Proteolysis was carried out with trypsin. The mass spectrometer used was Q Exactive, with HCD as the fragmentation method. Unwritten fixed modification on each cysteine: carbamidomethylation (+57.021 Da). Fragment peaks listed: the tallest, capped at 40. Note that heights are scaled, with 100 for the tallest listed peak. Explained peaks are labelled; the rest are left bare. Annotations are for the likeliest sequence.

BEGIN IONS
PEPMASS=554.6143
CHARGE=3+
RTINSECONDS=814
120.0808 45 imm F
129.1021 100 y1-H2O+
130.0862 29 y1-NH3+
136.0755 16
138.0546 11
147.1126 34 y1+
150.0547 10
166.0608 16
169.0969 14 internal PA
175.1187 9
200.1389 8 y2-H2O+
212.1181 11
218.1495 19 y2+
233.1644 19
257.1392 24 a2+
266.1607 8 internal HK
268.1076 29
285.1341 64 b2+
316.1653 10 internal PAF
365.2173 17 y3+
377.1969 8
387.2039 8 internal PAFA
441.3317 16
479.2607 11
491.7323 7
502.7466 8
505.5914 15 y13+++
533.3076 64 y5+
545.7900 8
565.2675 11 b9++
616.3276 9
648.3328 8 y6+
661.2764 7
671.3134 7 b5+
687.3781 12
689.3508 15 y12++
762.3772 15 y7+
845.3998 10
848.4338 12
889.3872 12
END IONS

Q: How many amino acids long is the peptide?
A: 14 residues long.

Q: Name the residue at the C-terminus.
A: K (lysine).

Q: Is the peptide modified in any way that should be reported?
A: Nope.

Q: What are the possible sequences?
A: FHKEETKNDPAFAK (prob. 99%)